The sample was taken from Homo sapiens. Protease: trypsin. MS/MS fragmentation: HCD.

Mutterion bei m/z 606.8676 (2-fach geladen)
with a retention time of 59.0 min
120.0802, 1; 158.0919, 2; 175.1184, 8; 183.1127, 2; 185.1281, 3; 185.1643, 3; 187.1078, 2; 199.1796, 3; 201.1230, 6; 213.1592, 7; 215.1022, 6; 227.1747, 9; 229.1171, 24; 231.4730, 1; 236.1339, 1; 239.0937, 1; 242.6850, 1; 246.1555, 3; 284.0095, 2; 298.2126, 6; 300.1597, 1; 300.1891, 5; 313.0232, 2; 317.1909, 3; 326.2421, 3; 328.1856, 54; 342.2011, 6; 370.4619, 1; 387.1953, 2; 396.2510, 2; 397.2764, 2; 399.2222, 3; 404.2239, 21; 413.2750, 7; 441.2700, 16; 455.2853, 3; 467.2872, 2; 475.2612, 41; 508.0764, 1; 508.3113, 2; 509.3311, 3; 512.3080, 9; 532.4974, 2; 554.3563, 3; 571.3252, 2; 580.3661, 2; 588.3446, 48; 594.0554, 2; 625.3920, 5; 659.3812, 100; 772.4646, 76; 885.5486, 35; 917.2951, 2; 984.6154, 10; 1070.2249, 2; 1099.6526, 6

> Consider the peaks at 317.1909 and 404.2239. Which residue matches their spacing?
The distance between the peaks is 87.0330, which fits the residue mass of serine (S), 87.0320.

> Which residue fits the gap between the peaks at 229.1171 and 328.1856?
For a gap of 99.0685, the match is valine (V), with residue mass 99.0684.

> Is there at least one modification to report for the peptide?
Negative.

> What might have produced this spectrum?
LDVLLALASAAR (0.99)

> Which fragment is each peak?
158.0919 (y1-NH3), 175.1184 (y1), 185.1281 (int LA), 185.1643 (int VL-CO), 187.1078 (int DV-CO), 199.1796 (int LL-CO), 201.1230 (a2), 213.1592 (int VL), 215.1022 (int DV), 227.1747 (int LL), 229.1171 (b2), 246.1555 (y2), 298.2126 (int LLA), 300.1891 (a3), 317.1909 (y3), 326.2421 (int VLL), 328.1856 (b3), 387.1953 (y4-NH3), 397.2764 (int VLLA), 404.2239 (y4), 413.2750 (a4), 441.2700 (b4), 475.2612 (y5), 554.3563 (b5), 588.3446 (y6), 625.3920 (b6), 659.3812 (y7), 772.4646 (y8), 885.5486 (y9), 984.6154 (y10), 1099.6526 (y11)

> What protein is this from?
MutS protein homolog 5 (MSH5, O43196), residues 529 to 540.

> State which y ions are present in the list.
y1, y2, y3, y4, y5, y6, y7, y8, y9, y10 and y11.

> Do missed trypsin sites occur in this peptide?
No site was missed.